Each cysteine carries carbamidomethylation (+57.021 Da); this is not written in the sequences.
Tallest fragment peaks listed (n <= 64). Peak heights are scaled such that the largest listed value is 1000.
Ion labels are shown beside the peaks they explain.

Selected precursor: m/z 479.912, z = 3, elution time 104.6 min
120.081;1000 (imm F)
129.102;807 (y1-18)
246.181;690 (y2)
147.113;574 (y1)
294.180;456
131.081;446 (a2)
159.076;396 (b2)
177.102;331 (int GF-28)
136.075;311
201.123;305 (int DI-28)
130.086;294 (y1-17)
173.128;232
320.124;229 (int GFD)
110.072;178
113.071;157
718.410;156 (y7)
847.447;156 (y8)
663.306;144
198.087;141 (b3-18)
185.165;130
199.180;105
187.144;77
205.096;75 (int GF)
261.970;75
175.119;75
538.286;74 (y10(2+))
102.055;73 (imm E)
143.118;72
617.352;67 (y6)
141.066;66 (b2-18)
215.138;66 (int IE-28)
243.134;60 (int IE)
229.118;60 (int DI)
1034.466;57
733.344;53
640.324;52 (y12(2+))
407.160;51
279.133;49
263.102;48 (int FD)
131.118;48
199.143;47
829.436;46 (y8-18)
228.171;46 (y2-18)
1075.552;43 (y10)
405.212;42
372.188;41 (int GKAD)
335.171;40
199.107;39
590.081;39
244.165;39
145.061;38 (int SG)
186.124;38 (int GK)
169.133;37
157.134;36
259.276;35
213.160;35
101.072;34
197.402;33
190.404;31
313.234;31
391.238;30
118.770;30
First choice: ASGFDIETGKADVK (confidence 99%)
PTMs: none
Theoretical neutral mass: 1436.7147 Da
Share of listed intensity explained: 69%
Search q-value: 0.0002
Measured neutral mass: 1436.714 Da
Residues the ladder does not order: A1-S2, G3-F4, D5-I6, G9-D12

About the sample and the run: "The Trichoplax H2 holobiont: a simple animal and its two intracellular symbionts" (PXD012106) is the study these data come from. The analysed material came from Trichoplax sp. H2. Conditions of this sample: material: whole animals. Digestion of the proteins employed trypsin. Setup: Q Exactive, HCD.